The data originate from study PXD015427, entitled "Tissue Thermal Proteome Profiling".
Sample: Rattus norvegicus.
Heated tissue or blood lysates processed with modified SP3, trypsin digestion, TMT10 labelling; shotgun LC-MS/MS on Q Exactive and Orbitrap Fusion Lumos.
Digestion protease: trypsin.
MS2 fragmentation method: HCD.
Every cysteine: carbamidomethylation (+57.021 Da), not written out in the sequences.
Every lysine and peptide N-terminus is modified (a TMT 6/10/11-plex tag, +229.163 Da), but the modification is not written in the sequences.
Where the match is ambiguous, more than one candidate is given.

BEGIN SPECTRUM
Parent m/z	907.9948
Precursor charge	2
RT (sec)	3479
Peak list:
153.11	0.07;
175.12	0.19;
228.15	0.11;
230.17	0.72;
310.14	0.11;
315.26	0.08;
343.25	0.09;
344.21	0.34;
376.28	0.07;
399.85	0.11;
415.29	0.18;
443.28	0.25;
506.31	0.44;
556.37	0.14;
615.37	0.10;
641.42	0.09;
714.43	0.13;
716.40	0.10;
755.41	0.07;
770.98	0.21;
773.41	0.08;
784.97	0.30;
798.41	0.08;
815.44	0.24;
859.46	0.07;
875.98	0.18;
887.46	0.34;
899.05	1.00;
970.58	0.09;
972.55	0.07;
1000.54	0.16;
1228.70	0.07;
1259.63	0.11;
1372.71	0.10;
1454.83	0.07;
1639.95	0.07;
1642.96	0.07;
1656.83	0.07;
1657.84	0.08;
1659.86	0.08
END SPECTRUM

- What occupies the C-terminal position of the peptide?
  R, that is, arginine.

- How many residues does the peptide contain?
  The peptide is 14 residues long.

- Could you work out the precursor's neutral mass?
  Result 1813.975 Da; calc: (m/z − 1.00728) × 2.

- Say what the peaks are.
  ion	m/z
y1	175.12
intact tag	230.17
PPD internal	310.14
b1	344.21
a2	415.29
b2	443.28
y4	506.31
b3	556.37
b4	716.40
b5-H2O	755.41
b5	773.41
y7-NH3	798.41
y7	815.44
a6	859.46
b6	887.46
a7	972.55
b7	1000.54
y11	1259.63
y12	1372.71

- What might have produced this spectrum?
  NVLCGNIPPDLFAR
Posterior probability: 0.99
Could also be: none in contention

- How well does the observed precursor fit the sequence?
  Compared with the calculated m/z (907.9929), the error amounts to +2.1 ppm.